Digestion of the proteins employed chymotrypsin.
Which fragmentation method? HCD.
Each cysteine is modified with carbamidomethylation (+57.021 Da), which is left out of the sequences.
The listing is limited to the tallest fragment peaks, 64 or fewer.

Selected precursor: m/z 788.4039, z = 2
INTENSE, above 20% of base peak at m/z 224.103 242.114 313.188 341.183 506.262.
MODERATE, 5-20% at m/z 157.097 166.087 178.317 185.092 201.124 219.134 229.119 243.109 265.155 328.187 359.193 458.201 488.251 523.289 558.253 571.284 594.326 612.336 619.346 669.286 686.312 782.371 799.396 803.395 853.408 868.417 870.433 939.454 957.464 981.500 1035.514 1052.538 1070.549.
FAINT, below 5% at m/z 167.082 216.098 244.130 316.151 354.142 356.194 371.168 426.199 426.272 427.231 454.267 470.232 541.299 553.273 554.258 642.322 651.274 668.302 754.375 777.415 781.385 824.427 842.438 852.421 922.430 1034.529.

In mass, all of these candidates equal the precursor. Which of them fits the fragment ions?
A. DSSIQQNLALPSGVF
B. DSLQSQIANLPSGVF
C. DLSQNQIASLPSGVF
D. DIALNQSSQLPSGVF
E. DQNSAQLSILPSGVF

C, peptide DLSQNQIASLPSGVF.

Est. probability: 0.99
Marked peaks:
ion	m/z
y5	506.26
internal-PSGV	341.18
internal-QIA	313.19
internal-PSG-18	224.10
internal-PSG	242.11
b6	686.31
b10-18	1052.54
b7	799.40
b2	229.12
y6	619.35
y1	166.09
b9-18	939.45
a2	201.12
b10	1070.55
b9	957.46
internal-PS	185.09
b7-17	782.37
b8	870.43
b6-17	669.29
b8-17	853.41
internal-SQNQ	458.20
y2	265.16
internal-GV	157.10
b5	558.25
internal-QN	243.11
y5-18	488.25
b6-18	668.30
internal-SGV	244.13
internal-NQI	356.19
b7-18	781.39
internal-PS-18	167.08
internal-NQIA	427.23
a8	842.44
internal-SQ	216.10
b8-18	852.42
b3	316.15
internal-QNQ	371.17
y8	777.42
b4-18	426.20